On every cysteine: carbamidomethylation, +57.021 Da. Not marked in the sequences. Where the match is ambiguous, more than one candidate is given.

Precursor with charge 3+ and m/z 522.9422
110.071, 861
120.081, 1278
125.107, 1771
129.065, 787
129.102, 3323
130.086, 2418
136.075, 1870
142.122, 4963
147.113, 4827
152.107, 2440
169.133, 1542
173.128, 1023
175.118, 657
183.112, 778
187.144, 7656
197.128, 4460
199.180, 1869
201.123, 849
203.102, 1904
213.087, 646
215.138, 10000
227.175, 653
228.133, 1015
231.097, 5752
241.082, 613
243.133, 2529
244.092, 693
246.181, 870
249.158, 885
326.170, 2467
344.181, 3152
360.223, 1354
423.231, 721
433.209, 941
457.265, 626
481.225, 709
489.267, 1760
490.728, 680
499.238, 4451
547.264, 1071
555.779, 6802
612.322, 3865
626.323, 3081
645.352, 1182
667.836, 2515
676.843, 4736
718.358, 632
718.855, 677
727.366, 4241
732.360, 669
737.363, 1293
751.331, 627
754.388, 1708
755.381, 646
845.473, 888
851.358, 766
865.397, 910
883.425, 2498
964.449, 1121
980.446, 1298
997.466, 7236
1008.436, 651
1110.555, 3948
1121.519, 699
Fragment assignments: 147.113 is y1; 246.181 is y2; 360.223 is y3; 489.267 is y4; 626.323 is y5; 754.388 is y6; 883.425 is y7; 997.466 is y8; 499.238 is y8^2+; 1110.555 is y9; 555.779 is y9^2+; 612.322 is y10^2+; 676.843 is y11^2+; 727.366 is y12^2+; 215.138 is b2; 344.181 is b3; 457.265 is b4; 129.102 is y1-H2O; 130.086 is y1-NH3; 737.363 is y6-NH3; 433.209 is y7-H2O^2+; 980.446 is y8-NH3; 490.728 is y8-NH3^2+; 547.264 is y9-NH3^2+; 667.836 is y11-H2O^2+; 718.358 is y12-H2O^2+; 718.855 is y12-NH3^2+; 197.128 is b2-H2O; 326.170 is b3-H2O; 187.144 is a2; 199.180 is II-CO internal; 203.102 is TE-CO internal; 213.087 is TE-H2O internal; 227.175 is II internal; 228.133 is IN internal; 231.097 is TE internal; 243.133 is EI internal; 244.092 is NE internal; 110.071 is H immonium
Peptide call: LTEIINEQHENVK
Assignment confidence: confident
Formula: C67H111N19O24 | Monoisotopic mass: 1565.8049 Da | Precursor error: -0.1 ppm | Intensity explained: 79% | Cleavages seen: 12 of 12 | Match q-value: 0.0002 | Residues whose order the peaks leave open: none

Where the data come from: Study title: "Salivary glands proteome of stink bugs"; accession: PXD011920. Conditions of this sample: material: salivary glands (mature females); extract: soluble protein, trypsin digest. The proteins were cleaved with trypsin. These spectra were measured on Q Exactive Plus.